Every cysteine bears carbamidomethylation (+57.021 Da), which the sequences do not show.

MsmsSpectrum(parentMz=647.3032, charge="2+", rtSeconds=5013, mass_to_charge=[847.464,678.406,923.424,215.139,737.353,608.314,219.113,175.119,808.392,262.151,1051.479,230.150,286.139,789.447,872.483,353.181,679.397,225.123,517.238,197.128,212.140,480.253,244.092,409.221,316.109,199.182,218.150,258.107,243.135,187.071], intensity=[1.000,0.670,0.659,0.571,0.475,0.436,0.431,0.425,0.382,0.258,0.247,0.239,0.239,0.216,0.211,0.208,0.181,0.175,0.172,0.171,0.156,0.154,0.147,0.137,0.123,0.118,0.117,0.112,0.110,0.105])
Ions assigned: 175.119 (y1 +R), 262.151 (y2 +S), 409.221 (y3 +F), 480.253 (y4 +A), 608.314 (y5 +Q), 737.353 (y6 +E), 808.392 (y7 +A), 923.424 (y8 +D), 1051.479 (y9 +Q), 243.135 (b2 +EL), 517.238 (y9-H2O++), 225.123 (b2-H2O), 353.181 (b3-H2O), 215.139 (a2), 187.071 (int DA), 219.113 (int AF), 244.092 (int QD), 258.107 (int EQ)
Peptide candidates:
1. ELQDAEQAFSR (90%)
Modified residues: none
Elemental formula: C54H84N16O21
Intensity explained: 60%
Bond coverage: 9 of 10
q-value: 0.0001
Taxon: Pseudomonas aeruginosa
Residues whose order the peaks leave open: E1-L2

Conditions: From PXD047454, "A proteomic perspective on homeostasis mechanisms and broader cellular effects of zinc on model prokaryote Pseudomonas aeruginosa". Sampled organism(s): Pseudomonas aeruginosa PAO1. Conditions of this sample: material: cells; medium: M9 minimal medium; time: 16 h (mid-log phase). Digestion was done with trypsin. The instrument in this experiment was Q Exactive.